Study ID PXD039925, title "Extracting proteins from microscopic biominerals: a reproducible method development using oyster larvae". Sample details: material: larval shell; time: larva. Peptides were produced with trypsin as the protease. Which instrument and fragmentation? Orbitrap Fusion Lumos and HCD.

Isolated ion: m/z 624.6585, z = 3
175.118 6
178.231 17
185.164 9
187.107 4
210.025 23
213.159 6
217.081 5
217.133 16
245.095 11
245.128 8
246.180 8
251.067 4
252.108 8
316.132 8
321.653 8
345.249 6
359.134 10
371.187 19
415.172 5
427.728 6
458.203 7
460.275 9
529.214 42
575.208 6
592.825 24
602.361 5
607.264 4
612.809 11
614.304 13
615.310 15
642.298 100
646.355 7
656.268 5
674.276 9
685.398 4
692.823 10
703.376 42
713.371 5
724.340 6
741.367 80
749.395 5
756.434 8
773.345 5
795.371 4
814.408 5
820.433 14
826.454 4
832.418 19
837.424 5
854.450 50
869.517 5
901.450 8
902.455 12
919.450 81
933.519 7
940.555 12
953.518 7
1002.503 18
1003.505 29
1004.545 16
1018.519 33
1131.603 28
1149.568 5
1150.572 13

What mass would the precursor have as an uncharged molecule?
1870.954 Da, obtained as 3 × (m/z − 1.00728).

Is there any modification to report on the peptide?
Nope.

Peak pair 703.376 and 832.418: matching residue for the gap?
The match is glutamate (E): gap 129.042, residue mass 129.043.

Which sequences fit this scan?
HNYNIVLVSEGWDVVK (confidence 99%)

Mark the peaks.
642.298 is b5, 919.450 is y8, 741.367 is b6, 854.450 is b7, 703.376 is y6, 529.214 is b4, 1018.519 is y9, 1131.603 is y10, 371.187 is b6^2+, 832.418 is y7, 614.304 is a5, 359.134 is internal-GWD, 460.275 is y4, 185.164 is internal-IV-CO, 321.653 is b5^2+, 246.180 is y2, 252.108 is b2, 646.355 is y5, 953.518 is b8, 458.203 is internal-GWDV, 724.340 is b6-NH3, 345.249 is y3, 427.728 is b7^2+, 213.159 is internal-IV, 415.172 is b3, 814.408 is y7-H2O, 837.424 is b7-NH3, 713.371 is a6, 217.081 is internal-SE, 187.107 is internal-VS, 826.454 is a7

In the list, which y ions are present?
y2, y3, y4, y5, y6, y7, y8, y9 and y10.

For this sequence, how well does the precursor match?
Calc. m/z 624.6599, error -2.2 ppm.

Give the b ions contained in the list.
b2, b3, b4, b5, b6, b7 and b8.